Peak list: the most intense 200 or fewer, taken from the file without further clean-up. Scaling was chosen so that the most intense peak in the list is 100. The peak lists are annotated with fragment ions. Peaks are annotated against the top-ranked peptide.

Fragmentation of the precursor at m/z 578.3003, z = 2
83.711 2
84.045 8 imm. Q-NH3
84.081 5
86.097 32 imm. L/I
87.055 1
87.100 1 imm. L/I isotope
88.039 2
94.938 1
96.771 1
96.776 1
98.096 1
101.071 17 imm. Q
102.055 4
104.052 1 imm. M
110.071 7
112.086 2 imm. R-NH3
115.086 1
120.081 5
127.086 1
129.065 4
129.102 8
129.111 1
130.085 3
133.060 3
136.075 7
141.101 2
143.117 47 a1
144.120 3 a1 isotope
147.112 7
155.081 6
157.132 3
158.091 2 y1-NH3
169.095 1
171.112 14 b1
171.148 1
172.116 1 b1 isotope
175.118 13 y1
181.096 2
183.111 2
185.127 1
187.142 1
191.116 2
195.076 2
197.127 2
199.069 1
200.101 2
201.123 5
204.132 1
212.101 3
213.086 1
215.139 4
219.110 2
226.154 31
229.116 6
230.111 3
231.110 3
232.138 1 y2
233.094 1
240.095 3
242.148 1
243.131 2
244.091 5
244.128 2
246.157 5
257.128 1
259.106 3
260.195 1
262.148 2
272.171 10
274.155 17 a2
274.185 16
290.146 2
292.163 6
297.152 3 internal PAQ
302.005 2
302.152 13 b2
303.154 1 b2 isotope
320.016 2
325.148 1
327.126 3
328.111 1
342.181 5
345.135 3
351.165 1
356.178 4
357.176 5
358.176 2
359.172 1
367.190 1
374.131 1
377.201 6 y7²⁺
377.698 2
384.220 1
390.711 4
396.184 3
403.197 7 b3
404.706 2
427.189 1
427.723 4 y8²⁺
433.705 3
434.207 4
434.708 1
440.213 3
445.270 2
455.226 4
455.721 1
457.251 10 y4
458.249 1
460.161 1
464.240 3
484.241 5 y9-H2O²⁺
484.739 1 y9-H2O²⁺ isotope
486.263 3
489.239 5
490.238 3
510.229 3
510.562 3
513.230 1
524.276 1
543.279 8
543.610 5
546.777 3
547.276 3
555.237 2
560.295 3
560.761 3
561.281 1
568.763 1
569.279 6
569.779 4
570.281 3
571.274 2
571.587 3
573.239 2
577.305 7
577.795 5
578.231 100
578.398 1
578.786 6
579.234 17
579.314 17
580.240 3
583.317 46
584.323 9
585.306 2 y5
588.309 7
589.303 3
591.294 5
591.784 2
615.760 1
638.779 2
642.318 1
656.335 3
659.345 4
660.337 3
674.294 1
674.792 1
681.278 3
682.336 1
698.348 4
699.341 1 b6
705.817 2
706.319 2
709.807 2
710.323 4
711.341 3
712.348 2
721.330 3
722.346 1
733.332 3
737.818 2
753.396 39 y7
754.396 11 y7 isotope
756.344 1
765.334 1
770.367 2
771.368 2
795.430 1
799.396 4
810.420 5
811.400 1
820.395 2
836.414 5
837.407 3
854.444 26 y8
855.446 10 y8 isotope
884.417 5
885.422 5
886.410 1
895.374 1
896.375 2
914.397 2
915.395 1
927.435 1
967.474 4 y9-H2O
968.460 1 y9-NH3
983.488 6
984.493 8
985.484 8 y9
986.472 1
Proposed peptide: [Carbamidomethyl]-LMTPAQPQGR, 85%; else other, 15%
PTMs: carbamidomethylation on the N-terminus
Elemental formula: C48H82N16O15S
Monoisotopic mass: 1154.5866 Da
Precursor error: -0.5 ppm
Share of listed intensity explained: 31%
Backbone bonds with an ion: 7 of 9
Neutral mass: 1154.586 Da

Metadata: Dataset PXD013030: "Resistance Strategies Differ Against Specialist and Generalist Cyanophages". The sample: organism: Synechococcus; treatment: cyanophage infection. enzyme=trypsin. MS2 spectra: HCD, acquired on Q Exactive.